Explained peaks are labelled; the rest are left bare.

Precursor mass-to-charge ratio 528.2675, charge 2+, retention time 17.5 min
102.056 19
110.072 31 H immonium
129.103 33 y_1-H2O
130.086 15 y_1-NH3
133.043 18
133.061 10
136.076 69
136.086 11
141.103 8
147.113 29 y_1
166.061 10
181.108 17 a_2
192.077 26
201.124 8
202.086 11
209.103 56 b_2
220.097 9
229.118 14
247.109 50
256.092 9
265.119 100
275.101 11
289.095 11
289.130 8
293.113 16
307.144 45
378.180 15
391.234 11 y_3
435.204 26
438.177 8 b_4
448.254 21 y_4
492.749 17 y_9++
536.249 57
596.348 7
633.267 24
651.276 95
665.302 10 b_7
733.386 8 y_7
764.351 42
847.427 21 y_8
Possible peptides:
#1 AHNDAVGPFK, confident
Molecular formula: C47H70N14O14
Error: +0.8 ppm
Explained intensity: 28%
Cleavages seen: 7 of 9

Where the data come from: Digested with trypsin. How were the spectra acquired? On Q Exactive HF, using HCD.